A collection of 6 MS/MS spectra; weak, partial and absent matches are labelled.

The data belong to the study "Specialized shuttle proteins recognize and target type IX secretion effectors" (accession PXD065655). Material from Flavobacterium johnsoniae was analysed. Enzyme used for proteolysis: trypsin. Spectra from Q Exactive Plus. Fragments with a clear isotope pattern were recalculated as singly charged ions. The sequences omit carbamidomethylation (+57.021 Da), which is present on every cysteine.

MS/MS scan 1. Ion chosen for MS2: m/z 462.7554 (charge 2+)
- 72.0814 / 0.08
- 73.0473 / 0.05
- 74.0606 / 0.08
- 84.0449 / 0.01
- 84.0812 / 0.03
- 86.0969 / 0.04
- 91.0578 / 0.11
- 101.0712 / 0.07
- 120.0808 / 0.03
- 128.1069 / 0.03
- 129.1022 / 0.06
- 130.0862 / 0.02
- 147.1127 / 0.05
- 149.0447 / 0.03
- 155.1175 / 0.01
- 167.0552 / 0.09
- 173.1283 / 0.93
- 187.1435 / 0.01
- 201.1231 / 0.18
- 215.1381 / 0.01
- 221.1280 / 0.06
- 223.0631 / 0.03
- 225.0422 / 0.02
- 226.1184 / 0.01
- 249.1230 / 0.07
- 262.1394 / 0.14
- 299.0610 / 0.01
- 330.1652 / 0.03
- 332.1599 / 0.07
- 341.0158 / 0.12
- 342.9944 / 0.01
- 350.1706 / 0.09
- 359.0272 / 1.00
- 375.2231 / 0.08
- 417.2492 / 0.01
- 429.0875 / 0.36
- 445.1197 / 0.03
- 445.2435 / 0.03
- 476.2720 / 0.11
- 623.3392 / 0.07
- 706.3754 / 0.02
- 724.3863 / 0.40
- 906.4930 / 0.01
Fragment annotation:
72.0814 → immonium V
74.0606 → a1
84.0812 → immonium K-NH3
86.0969 → immonium L/I
120.0808 → immonium F
129.1022 → y1-H2O
130.0862 → y1-NH3
147.1127 → y1
173.1283 → a2
187.1435 → int(TI-CO)
201.1231 → b2
215.1381 → int(TI)
221.1280 → int(TF-CO)
249.1230 → int(TF)
262.1394 → y2
330.1652 → int(TID)
332.1599 → int(TFT-H2O)
350.1706 → int(TFT)
375.2231 → y3
476.2720 → y4
623.3392 → y5
706.3754 → y6-H2O
724.3863 → y6
Peptide candidates:
1) TVTFTIDK (almost certain)
Mods: none; Mass error: -0.2 ppm; Matched intensity: 56%; Backbone bonds with an ion: 6 of 7; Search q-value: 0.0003

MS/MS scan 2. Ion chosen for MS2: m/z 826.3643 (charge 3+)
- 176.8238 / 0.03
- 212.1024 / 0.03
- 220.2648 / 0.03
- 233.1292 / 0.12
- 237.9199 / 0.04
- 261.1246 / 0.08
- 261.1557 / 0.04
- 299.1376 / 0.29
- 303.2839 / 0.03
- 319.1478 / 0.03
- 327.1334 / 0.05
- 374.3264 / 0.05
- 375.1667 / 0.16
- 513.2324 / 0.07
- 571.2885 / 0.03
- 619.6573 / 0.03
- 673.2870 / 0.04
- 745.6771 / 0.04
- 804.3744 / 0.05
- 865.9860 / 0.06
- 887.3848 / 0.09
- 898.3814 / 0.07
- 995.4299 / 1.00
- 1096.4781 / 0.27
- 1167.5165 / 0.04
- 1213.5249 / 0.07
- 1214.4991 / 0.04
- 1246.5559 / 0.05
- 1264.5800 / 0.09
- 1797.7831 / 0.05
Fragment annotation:
212.1024 → int(NP)
233.1292 → int(YP-CO)
261.1246 → int(YP)
299.1376 → a2
327.1334 → b2
375.1667 → int(PYN)
513.2324 → int(PVSDN)
571.2885 → int(PYNPV)
898.3814 → y7
995.4299 → y8
1096.4781 → y9
1167.5165 → y10
1213.5249 → b10
1246.5559 → y11-H2O
1264.5800 → y11
Peptide candidates:
1) YYPYNPVSDNPATPNYDETEK (highly likely)
Mods: none; Mass error: +0.2 ppm; Matched intensity: 79%; Backbone bonds with an ion: 6 of 20; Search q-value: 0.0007; Protein: Hypothetical lipoprotein (Fjoh_0050, A5FNX9)

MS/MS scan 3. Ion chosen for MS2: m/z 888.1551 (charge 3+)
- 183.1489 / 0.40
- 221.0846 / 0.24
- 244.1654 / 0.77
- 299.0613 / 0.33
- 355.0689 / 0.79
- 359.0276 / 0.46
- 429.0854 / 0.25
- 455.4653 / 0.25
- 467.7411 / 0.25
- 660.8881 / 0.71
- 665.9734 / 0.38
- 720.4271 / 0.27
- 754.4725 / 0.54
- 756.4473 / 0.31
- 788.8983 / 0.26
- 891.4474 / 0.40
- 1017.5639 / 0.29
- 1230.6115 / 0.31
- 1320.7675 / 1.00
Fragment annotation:
244.1654 → y2
660.8881 → y12++
754.4725 → y7
1320.7675 → y12
Peptide candidates:
1) YGISDSPLGPLEIPQNNIVIQGIPK (about even)

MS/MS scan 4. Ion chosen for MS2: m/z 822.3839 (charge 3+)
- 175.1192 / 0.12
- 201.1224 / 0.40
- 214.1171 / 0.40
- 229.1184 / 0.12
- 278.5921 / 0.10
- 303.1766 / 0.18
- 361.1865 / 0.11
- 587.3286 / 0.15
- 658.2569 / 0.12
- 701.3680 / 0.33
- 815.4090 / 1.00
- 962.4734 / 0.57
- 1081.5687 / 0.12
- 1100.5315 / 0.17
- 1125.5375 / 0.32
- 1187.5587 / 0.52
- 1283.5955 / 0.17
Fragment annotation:
175.1192 → y1
214.1171 → b2
303.1766 → y2
361.1865 → b3
587.3286 → y5
701.3680 → y6
815.4090 → y7
962.4734 → y8
1125.5375 → y9
1283.5955 → y11
Peptide candidates:
1) VNFFGNAGNNFGTYFNNGNIQR (highly likely)
Mods: none; Mass error: -0.4 ppm; Matched intensity: 68%; Backbone bonds with an ion: 10 of 21; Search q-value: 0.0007; Protein: Outer membrane receptor for ferrienterochelin and colicins (SAMN05444388_103236, A0A1M5KW87)

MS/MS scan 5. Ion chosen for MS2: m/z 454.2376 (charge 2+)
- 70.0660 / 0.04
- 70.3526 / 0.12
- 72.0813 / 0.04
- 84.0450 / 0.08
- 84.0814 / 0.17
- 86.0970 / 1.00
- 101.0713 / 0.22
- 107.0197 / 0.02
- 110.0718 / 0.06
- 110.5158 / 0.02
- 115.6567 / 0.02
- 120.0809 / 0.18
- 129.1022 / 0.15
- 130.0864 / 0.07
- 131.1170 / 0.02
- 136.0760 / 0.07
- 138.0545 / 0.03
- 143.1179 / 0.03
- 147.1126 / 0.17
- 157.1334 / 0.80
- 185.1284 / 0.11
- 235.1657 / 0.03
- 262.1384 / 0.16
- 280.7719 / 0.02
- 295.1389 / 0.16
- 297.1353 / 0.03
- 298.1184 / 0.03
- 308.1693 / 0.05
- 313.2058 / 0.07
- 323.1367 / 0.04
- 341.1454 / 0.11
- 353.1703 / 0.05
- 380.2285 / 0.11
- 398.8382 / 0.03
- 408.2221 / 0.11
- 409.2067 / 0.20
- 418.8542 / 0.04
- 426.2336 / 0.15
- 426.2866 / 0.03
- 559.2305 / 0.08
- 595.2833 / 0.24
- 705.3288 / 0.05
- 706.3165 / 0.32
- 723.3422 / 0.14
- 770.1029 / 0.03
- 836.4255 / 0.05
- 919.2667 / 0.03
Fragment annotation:
84.0450 → immonium Q-NH3
84.0814 → immonium K-NH3
86.0970 → immonium L/I
101.0713 → immonium Q
120.0809 → immonium F
129.1022 → y1-H2O
130.0864 → y1-NH3
147.1126 → y1
157.1334 → a2
185.1284 → b2
262.1384 → y2
353.1703 → y5-H2O++
409.2067 → y3
595.2833 → y4
705.3288 → y5-H2O
706.3165 → y5-NH3
723.3422 → y5
836.4255 → y6
Peptide candidates:
1) ALQWFDK (almost certain)
Mods: none; Mass error: +0.8 ppm; Matched intensity: 71%; Backbone bonds with an ion: 6 of 6; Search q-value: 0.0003

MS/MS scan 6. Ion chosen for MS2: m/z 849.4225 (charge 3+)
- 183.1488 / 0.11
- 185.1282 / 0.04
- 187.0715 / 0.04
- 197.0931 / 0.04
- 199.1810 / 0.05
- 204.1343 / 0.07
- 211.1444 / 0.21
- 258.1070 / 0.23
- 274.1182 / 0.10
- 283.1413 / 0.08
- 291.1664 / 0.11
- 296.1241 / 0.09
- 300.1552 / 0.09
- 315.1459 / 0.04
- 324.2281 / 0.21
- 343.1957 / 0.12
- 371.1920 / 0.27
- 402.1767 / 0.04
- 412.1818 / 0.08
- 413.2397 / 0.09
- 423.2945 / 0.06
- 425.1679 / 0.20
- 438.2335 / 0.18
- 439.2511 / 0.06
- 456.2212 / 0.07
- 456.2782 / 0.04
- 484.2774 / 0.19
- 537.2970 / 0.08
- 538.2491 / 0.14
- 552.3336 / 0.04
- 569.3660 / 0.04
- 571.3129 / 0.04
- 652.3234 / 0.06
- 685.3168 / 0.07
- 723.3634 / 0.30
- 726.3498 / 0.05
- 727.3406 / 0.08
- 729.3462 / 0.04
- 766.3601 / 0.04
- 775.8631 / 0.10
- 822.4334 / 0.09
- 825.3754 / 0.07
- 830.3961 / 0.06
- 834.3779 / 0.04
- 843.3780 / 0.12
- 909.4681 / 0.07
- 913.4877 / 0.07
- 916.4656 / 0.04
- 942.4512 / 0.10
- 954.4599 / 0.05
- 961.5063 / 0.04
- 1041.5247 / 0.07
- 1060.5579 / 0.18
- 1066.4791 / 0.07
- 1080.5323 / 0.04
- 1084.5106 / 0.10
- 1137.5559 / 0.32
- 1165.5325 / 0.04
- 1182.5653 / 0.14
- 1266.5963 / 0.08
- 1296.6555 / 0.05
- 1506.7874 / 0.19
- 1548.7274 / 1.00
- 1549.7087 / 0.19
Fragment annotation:
185.1282 → int(AI)
187.0715 → b2
204.1343 → y2
258.1070 → b3
274.1182 → int(SW)
283.1413 → int(QPG)
291.1664 → y3
300.1552 → int(DAI)
315.1459 → int(WQ)
343.1957 → a4
371.1920 → b4
402.1767 → int(SWQ)
412.1818 → int(PGQE)
413.2397 → int(DAIL)
438.2335 → y4
456.2782 → a5
484.2774 → b5
537.2970 → y5
652.3234 → y6
723.3634 → y7
726.3498 → y15++
766.3601 → y16-NH3++
822.4334 → y8
909.4681 → y9
1080.5323 → y11
1137.5559 → y12
1266.5963 → y13
1548.7274 → y16
Peptide candidates:
1) ADAILLSWQPGQEGGNSVADVFSGK (almost certain)
Mods: none; Mass error: +0.3 ppm; Matched intensity: 55%; Backbone bonds with an ion: 17 of 24; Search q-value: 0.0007; Protein: Beta-glucosidase (SAMN05444388_104193, A0A1M5MJ24)